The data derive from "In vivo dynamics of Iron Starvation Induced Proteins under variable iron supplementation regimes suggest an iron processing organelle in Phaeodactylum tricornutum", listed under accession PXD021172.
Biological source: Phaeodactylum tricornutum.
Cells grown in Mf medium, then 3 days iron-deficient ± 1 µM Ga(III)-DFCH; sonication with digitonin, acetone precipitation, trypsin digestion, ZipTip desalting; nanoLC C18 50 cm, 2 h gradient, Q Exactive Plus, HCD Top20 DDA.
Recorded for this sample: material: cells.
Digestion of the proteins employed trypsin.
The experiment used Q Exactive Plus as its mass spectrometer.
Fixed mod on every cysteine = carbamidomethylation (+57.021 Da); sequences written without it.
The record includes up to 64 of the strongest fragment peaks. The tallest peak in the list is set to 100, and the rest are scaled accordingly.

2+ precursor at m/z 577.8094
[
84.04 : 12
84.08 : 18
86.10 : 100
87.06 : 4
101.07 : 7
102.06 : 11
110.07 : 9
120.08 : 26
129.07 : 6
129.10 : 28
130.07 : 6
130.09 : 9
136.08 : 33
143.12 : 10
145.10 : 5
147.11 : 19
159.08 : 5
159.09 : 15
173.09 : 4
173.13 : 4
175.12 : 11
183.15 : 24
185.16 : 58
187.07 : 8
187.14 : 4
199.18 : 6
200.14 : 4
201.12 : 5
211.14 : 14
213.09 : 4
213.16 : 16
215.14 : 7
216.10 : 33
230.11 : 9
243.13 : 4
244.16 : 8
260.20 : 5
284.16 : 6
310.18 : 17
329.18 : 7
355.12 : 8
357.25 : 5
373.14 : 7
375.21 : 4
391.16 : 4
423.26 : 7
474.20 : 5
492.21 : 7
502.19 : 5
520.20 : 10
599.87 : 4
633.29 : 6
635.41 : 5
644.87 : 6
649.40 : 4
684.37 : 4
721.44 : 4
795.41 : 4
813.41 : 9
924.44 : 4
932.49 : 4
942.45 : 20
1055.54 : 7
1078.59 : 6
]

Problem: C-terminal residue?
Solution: K, that is, lysine.

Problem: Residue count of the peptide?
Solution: The peptide has 9 residues.

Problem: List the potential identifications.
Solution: VLEENFIYK
Estimated probability: 0.99

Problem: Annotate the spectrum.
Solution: 147.11 (y1 +K), 310.18 (y2 +Y), 423.26 (y3 +I), 684.37 (y5 +NF), 813.41 (y6 +E), 942.45 (y7 +E), 1055.54 (y8 +L), 213.16 (b2 +VL), 129.10 (y1-H2O), 130.09 (y1-NH3), 795.41 (y6-H2O), 924.44 (y7-H2O), 185.16 (a2), 215.14 (internal LE-CO), 243.13 (internal LE), 355.12 (internal EEN-H2O), 373.14 (internal EEN), 391.16 (internal ENF), 520.20 (internal EENF), 84.04 (immonium E-H2O), 84.08 (immonium K-NH3), 86.10 (immonium L/I), 87.06 (immonium N), 102.06 (immonium E), 120.08 (immonium F), 136.08 (immonium Y)

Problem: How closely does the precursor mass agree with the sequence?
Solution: With a calculated m/z of 577.8082, the error comes to +2.0 ppm.

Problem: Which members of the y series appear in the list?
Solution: y1, y2, y3, y5, y6, y7 and y8.

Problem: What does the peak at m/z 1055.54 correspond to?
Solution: m/z 1055.54 is assigned as y8, that is, the last 8 residues (LEENFIYK), charge 1+.